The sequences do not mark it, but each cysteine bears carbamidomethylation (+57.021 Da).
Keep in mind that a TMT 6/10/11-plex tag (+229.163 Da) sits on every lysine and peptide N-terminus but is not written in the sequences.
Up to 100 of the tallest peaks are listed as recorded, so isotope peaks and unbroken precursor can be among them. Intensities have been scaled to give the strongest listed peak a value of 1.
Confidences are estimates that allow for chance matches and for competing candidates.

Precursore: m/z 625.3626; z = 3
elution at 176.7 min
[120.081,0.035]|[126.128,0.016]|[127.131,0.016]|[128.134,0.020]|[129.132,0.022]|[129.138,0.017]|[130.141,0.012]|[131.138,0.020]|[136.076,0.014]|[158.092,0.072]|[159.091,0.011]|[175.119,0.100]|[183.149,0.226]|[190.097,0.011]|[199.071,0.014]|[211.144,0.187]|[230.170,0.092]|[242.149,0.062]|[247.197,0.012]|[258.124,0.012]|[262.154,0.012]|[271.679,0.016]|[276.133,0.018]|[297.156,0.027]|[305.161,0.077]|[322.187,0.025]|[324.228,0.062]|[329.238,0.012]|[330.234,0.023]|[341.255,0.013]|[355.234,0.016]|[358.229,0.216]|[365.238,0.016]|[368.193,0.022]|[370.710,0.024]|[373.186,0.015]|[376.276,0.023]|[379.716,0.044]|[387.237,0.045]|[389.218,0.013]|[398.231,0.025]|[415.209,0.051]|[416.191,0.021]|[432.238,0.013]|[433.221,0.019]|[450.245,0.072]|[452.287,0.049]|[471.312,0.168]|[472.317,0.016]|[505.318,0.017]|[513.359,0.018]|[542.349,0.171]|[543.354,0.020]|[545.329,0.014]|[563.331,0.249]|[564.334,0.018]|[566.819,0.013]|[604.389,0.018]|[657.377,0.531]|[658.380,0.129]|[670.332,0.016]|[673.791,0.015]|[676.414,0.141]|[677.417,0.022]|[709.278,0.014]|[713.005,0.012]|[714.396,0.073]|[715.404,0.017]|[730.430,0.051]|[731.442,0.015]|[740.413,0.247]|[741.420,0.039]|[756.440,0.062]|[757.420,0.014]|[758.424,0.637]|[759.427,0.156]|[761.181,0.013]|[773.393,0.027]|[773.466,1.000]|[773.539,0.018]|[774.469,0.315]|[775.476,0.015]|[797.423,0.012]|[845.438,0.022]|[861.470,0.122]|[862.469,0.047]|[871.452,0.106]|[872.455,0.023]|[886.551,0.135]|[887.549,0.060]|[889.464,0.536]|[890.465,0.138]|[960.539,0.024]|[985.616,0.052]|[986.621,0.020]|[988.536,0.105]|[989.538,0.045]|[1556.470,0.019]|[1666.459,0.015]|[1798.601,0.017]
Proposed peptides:
- QLADTMVLPIIQFR, probability 99%
PTMs: only the fixed ones; Elemental formula: C83[13C]4H145N20[15N]O22S; Error: -2.1 ppm; Matched intensity: 90%; Backbone bonds with an ion: 13 of 13; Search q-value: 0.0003; Precursor neutral mass: 1873.066 Da; Order not shown by the fragments: none
Ions assigned:
120.081,F immonium
126.128,reporter ion
127.131,reporter ion
128.134,reporter ion
129.132,reporter ion
129.138,reporter ion
130.141,reporter ion
131.138,reporter ion
158.092,y1-17
175.119,y1
183.149,LP-28 internal
211.144,LP internal
230.170,whole tag
242.149,IQ internal
276.133,QF internal
305.161,y2-17
322.187,y2
324.228,LPI internal
330.234,a1
355.234,IIQ internal
358.229,b1
387.237,y6(2+)
389.218,IQF internal
432.238,y3-18
433.221,y3-17
450.245,y3
452.287,PIIQ internal
471.312,b2
472.317,b2 isotope
542.349,b3
543.354,b3 isotope
563.331,y4
564.334,y4 isotope
657.377,b4
658.380,b4 isotope
676.414,y5
677.417,y5 isotope
730.430,a5
740.413,b5-18
741.420,b5-18 isotope
756.440,y6-17
758.424,b5
759.427,b5 isotope
773.466,y6
774.469,y6 isotope
775.476,y6 2nd isotope
861.470,a6
862.469,a6 isotope
871.452,b6-18
872.455,b6-18 isotope
886.551,y7
887.549,y7 isotope
889.464,b6
890.465,b6 isotope
960.539,a7
985.616,y8
986.621,y8 isotope
988.536,b7
989.538,b7 isotope

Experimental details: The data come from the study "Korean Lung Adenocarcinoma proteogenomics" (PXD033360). The analysed material came from Homo sapiens. Recorded for this sample: material: lung tissue; clinical group: never-smoker lung adenocarcinoma without EGFR or ALK alteration; extract: tryptic peptides, high-pH reversed-phase fraction, global proteome; fraction: 22. For digestion, trypsin was used. Precursors were fragmented using HCD; instrument: Q Exactive.